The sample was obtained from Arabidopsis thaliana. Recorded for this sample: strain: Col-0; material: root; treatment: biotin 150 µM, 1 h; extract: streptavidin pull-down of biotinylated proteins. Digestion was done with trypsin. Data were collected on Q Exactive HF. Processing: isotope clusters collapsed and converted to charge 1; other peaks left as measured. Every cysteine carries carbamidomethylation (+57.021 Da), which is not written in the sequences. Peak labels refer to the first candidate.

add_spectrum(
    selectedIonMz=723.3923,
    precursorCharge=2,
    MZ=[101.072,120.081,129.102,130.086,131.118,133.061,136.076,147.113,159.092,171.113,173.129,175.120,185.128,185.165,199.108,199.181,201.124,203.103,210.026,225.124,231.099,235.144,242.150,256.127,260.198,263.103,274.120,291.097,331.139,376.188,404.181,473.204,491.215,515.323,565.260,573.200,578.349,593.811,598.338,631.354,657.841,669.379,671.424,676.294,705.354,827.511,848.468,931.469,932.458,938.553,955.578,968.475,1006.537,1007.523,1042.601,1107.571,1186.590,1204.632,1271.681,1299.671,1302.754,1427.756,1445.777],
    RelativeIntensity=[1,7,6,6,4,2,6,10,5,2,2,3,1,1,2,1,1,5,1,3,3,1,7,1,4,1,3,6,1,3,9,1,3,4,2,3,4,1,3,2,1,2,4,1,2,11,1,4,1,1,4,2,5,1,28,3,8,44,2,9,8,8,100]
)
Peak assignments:
y1 +K	147.113
y2 +L	260.198
y5 +PSA	515.323
y6 +R	671.424
y8 +GV	827.511
y9 +Q	955.578
y10 +S	1042.601
y11^2 +L	578.349
y12 +F	1302.754
b2 +[+27.9949]-DF	291.097
b3 +L	404.181
b4 +S	491.215
b6 +QG	676.294
b8 +VR	931.469
b11 +PSA	1186.590
b12 +L	1299.671
y1-18	129.102
y1-17	130.086
y9-17	938.553
b4-18	473.204
a2	263.103
a3	376.188
a12	1271.681
precursor	1445.777
PSA internal	256.127
immonium Q	101.072
immonium F	120.081
Putative IDs:
  [+27.9949]-DFLSQGVRPSALK | 85%
Error: +1.8 ppm
Share of listed intensity explained: 64%
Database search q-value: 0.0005